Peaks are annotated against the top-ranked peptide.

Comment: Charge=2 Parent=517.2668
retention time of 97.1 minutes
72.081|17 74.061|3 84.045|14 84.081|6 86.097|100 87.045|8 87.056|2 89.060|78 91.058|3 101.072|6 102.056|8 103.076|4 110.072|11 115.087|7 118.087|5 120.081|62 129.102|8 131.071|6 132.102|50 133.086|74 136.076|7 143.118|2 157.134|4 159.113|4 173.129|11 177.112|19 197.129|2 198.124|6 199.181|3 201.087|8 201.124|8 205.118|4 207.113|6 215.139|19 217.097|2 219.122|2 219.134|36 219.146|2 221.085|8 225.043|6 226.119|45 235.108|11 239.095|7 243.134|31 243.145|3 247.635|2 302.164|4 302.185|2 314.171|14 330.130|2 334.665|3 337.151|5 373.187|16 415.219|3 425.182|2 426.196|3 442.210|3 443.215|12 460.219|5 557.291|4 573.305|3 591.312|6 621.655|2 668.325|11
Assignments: 84.045 [immonium E-H2O], 86.097 [immonium L/I], 101.072 [immonium Q], 102.056 [immonium E], 120.081 [immonium F], 132.102 [y1], 198.124 [internal PQ-CO], 201.087 [internal EA], 201.124 [y2-H2O], 207.113 [internal FS-CO], 215.139 [a2], 217.097 [internal FS-H2O], 219.134 [y2], 226.119 [internal PQ], 235.108 [internal FS], 243.134 [b2], 314.171 [b3], 330.130 [internal EAE], 373.187 [internal PQF], 415.219 [a4], 426.196 [internal AEPQ], 443.215 [b4], 460.219 [internal PQFS], 573.305 [y5-H2O], 591.312 [y5], 668.325 [b6]
Proposed sequence: LEAEPQFSL (firm)
Share of listed intensity explained: 59% | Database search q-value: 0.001 | From protein: eEF1A lysine and N-terminal methyltransferase (METTL13, Q8N6R0) | Neutral mass: 1032.519 Da

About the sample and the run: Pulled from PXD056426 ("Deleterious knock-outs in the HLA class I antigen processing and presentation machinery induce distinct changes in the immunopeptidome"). The sample originates from Homo sapiens. Recorded for this sample: strain: HAP1; material: cultured cells; extract: HLA class I immunopeptides (W6/32 immunoprecipitation). No protease was added before measurement. Acquired on Q Exactive HF with HCD.